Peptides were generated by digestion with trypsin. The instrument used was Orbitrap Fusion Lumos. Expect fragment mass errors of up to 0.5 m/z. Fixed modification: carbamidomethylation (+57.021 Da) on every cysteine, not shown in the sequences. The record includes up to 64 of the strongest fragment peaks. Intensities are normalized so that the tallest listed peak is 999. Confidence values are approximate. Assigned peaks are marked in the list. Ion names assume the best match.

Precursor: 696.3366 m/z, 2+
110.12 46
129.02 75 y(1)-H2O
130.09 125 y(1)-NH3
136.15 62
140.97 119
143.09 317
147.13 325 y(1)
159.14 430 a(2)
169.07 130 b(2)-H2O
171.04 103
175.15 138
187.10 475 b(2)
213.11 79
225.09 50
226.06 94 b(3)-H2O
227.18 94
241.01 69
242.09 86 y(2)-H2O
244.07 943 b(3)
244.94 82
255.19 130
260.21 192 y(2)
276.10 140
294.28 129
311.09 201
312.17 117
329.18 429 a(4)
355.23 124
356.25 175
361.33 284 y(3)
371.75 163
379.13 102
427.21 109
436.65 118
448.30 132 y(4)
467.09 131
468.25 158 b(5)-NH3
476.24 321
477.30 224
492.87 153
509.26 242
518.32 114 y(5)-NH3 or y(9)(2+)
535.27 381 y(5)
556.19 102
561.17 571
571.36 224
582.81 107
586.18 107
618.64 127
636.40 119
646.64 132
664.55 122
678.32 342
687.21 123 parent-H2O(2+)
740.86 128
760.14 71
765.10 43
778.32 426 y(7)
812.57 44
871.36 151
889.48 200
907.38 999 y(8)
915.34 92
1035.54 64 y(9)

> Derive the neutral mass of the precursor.
The m/z less the proton mass (1.00728), all multiplied by 2, is 1390.659 Da.

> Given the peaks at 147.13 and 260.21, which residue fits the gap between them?
The match is leucine or isoleucine (L/I): gap 113.08, residue mass 113.08.

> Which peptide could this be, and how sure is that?
GEGLQENESSTLK
P(correct): 0.99
Other possibilities: none

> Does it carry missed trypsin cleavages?
Zero missed sites.